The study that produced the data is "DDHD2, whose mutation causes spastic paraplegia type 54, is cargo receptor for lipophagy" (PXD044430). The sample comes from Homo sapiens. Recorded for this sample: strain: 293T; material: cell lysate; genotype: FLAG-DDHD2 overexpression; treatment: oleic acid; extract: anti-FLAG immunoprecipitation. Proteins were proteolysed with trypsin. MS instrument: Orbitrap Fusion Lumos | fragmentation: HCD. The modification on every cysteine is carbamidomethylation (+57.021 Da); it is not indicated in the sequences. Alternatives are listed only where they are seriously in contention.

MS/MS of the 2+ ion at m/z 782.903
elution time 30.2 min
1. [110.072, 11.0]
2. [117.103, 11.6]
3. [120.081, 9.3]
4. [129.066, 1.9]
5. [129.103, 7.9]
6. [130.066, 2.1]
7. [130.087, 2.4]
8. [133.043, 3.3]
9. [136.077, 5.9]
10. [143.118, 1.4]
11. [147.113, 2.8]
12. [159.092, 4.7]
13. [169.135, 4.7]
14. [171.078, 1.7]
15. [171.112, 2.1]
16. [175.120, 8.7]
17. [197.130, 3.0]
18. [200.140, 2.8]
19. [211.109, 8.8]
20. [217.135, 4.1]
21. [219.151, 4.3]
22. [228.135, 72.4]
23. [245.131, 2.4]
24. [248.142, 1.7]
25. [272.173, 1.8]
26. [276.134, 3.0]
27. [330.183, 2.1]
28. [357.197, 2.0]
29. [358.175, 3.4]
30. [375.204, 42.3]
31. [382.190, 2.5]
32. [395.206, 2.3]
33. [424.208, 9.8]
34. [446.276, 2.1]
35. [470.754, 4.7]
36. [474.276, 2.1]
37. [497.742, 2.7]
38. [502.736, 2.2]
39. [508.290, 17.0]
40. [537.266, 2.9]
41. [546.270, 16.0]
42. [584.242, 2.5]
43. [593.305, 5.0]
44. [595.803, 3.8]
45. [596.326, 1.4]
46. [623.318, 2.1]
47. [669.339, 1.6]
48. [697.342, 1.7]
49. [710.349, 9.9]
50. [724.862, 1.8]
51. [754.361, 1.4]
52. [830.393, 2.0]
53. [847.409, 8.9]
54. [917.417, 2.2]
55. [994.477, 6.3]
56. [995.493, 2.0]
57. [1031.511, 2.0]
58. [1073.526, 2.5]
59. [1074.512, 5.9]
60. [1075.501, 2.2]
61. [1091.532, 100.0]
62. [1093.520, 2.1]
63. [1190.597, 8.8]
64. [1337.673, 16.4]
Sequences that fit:
1. VQFVPFHSDLGYR | 99%
Elemental formula: C74H105N19O19
Calculated mass: 1563.7834 Da
Intensity explained: 84%
Cleavages seen: 10 of 12
Source protein: Lysophosphatidylserine lipase ABHD12 (ABHD12, Q8N2K0)
Taxon: Homo sapiens
Neutral mass: 1563.791 Da
Order not shown by the fragments: V1-Q2, G11-Y12
Matched peaks:
| m/z | ion |
|---|---|
| 110.072 | H immonium |
| 120.081 | F immonium |
| 136.077 | Y immonium |
| 143.118 | internal-LG-CO |
| 169.135 | internal-VP-CO |
| 171.112 | internal-LG |
| 175.120 | y1 |
| 197.130 | internal-VP |
| 200.140 | a2 |
| 211.109 | b2-NH3 |
| 217.135 | internal-PF-CO |
| 228.135 | b2 |
| 245.131 | internal-PF |
| 248.142 | internal-QF-CO |
| 276.134 | internal-QF |
| 357.197 | b3-H2O |
| 358.175 | b3-NH3 |
| 375.204 | b3 |
| 382.190 | internal-PFH |
| 395.206 | y3 |
| 424.208 | y7²⁺ |
| 446.276 | a4 |
| 474.276 | b4 |
| 497.742 | y8²⁺ |
| 508.290 | y4 |
| 537.266 | y9-H2O²⁺ |
| 546.270 | y9²⁺ |
| 595.803 | y10²⁺ |
| 623.318 | y5 |
| 669.339 | y11²⁺ |
| 710.349 | y6 |
| 724.862 | y12-NH3²⁺ |
| 847.409 | y7 |
| 994.477 | y8 |
| 1073.526 | y9-H2O |
| 1074.512 | y9-NH3 |
| 1091.532 | y9 |
| 1190.597 | y10 |
| 1337.673 | y11 |